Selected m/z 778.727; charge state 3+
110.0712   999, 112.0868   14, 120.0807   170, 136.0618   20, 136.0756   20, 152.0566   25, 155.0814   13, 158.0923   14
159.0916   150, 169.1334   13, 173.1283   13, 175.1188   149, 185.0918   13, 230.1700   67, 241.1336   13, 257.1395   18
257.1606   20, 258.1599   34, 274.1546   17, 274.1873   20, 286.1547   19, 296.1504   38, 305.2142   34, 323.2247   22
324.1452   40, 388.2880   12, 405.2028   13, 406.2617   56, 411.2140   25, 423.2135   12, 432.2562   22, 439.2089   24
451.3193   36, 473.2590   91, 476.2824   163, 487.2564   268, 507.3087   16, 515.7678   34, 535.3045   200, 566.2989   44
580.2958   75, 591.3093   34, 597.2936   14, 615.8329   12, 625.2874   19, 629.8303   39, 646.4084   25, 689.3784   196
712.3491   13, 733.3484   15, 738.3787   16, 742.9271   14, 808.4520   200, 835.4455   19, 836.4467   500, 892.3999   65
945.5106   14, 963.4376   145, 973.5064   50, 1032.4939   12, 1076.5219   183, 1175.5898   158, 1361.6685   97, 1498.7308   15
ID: [TMTpro]-TEPGFHWVIADGEDTTVR - 0.99
Mods: a TMTpro tag on the N-terminus | Elemental formula: C98[13C]7H157N25[15N]2O33 | From protein: Deoxyribonuclease-1-like 1 (DNASE1L1, P49184) | Protein's organism: Homo sapiens | Neutral mass: 2333.159 Da | Order taken from the database: P3-G4, D11-E13
Assigned peaks:
110.0712   999 (imm(H)), 112.0868   14 (imm(R-NH3)), 120.0807   170 (imm(F)), 136.0618   20 (unknown), 136.0756   20 (unknown), 152.0566   25 (unknown), 155.0814   13 (PG internal), 158.0923   14 (y1-NH3)
159.0916   150 (imm(W)), 169.1334   13 (unknown), 173.1283   13 (unknown), 175.1188   149 (y1), 185.0918   13 (unknown), 230.1700   67 (unknown), 241.1336   13 (unknown), 257.1395   18 (unknown)
257.1606   20 (y2-NH3), 258.1599   34 (WV-CO internal), 274.1546   17 (unknown), 274.1873   20 (y2), 286.1547   19 (WV internal), 296.1504   38 (HW-CO internal), 305.2142   34 (whole tag), 323.2247   22 (unknown)
324.1452   40 (HW internal), 388.2880   12 (unknown), 405.2028   13 (unknown), 406.2617   56 (b1), 411.2140   25 (unknown), 423.2135   12 (HWV internal), 432.2562   22 (unknown), 439.2089   24 (PGFH internal)
451.3193   36 (unknown), 473.2590   91 (unknown), 476.2824   163 (y4), 487.2564   268 (b6++), 507.3087   16 (a2), 515.7678   34 (unknown), 535.3045   200 (b2), 566.2989   44 (unknown)
580.2958   75 (b7++), 591.3093   34 (y5), 597.2936   14 (unknown), 615.8329   12 (unknown), 625.2874   19 (PGFHW internal), 629.8303   39 (b8++), 646.4084   25 (unknown), 689.3784   196 (b4)
712.3491   13 (unknown), 733.3484   15 (unknown), 738.3787   16 (unknown), 742.9271   14 (unknown), 808.4520   200 (a5), 835.4455   19 (unknown), 836.4467   500 (b5), 892.3999   65 (y8)
945.5106   14 (a6), 963.4376   145 (y9), 973.5064   50 (b6), 1032.4939   12 (unknown), 1076.5219   183 (y10), 1175.5898   158 (y11), 1361.6685   97 (y12), 1498.7308   15 (y13)

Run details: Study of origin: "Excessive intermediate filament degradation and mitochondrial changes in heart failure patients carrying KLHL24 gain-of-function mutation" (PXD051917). The sample was prepared from Homo sapiens. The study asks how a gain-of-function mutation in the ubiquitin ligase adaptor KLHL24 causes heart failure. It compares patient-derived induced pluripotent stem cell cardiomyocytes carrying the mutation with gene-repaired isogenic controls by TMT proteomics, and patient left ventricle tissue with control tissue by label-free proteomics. Digest: trypsin. These are HCD spectra acquired on Orbitrap Exploris 480.